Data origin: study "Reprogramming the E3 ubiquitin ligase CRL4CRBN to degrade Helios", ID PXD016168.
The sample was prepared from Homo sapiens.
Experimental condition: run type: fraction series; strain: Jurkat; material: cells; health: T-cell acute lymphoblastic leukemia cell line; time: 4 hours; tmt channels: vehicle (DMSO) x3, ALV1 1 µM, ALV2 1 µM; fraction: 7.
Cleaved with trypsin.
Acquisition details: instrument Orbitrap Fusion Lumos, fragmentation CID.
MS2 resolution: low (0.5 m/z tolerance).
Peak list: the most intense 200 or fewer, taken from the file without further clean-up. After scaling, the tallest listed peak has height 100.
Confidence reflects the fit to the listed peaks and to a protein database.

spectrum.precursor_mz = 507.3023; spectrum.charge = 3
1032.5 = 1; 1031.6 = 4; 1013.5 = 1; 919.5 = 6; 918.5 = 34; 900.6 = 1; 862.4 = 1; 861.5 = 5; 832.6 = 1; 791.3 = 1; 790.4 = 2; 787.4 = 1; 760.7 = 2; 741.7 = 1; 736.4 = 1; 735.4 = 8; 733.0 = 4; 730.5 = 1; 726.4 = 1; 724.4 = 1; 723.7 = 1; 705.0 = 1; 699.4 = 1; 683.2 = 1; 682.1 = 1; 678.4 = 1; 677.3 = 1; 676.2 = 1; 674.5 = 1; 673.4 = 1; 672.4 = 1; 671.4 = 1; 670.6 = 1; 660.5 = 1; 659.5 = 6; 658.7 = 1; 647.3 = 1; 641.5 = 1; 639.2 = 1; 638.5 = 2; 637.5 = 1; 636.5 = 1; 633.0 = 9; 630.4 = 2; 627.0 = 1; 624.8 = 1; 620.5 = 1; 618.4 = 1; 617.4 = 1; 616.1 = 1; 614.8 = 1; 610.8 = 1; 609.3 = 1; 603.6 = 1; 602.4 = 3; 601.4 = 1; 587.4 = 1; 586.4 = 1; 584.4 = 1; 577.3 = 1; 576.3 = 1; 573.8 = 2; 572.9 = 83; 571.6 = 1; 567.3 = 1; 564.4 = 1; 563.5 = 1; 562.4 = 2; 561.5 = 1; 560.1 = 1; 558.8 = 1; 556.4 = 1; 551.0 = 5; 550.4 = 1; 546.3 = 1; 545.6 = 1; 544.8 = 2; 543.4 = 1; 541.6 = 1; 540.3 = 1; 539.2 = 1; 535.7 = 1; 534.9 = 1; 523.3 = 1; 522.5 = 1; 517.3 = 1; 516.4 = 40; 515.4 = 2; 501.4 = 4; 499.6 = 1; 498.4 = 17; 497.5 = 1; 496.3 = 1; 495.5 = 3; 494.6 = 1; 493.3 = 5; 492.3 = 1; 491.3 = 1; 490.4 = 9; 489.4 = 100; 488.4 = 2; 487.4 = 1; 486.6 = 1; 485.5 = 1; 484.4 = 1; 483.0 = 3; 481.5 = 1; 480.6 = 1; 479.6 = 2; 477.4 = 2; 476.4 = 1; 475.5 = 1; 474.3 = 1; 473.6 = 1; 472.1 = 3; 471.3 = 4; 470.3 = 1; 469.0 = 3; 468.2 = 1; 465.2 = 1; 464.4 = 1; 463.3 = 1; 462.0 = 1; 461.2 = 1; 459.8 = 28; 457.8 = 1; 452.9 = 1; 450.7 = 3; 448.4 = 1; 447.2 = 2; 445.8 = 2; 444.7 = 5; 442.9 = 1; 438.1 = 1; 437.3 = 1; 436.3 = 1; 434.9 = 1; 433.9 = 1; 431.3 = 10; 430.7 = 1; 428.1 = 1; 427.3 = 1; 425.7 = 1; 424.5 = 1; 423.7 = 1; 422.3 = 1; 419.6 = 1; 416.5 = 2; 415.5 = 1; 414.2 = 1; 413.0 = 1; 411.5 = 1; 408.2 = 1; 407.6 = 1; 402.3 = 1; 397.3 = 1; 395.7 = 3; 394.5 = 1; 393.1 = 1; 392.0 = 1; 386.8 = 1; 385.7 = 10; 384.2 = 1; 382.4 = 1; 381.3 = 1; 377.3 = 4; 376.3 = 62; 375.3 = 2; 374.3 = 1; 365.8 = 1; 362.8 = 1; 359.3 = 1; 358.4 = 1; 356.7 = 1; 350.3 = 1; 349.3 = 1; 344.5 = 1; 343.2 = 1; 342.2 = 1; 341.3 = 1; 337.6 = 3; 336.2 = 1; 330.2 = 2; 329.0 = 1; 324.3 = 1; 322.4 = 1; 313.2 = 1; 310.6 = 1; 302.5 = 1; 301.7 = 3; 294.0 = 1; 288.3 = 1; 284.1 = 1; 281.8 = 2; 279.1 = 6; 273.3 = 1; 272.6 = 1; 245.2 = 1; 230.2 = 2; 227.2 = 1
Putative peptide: [+229.1629]-ATIDC[+57.0215]AGILK[+229.1629]
How sure: confident, 99%
PTMs: a TMT 6/10/11-plex tag on the N-terminus, carbamidomethylation on C5 and a TMT 6/10/11-plex tag on K10
Molecular formula: C61[13C]8H120N14[15N]2O19S
Calculated monoisotopic mass: 1518.8845 Da
Share of listed intensity explained: 69%
Cleavages seen: 5 of 9
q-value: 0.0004
Organism: Homo sapiens
Order not fixed by the main ion series: A1-C5
Peak assignments:
- y(1), 376.3
- y(2), 489.4
- y(3), 602.4
- y(3)++, 301.7
- y(4), 659.5
- y(4)++, 330.2
- b(5), 790.4
- b(5)++, 395.7
- b(6), 861.5
- b(6)++, 431.3
- b(7), 918.5
- b(7)++, 459.8
- b(8), 1031.6
- b(8)++, 516.4
- b(9)++, 572.9
- y(2)-H2O, 471.3
- b(3)-NH3, 498.4
- b(7)-H2O++, 450.7
- y(1) M+1, 377.3
- y(2) M+1, 490.4
- y(3) M+1, 603.6
- y(4) M+1, 660.5
- b(5) M+1, 791.3
- b(6) M+1, 862.4
- b(7) M+1, 919.5
- b(8) M+1, 1032.5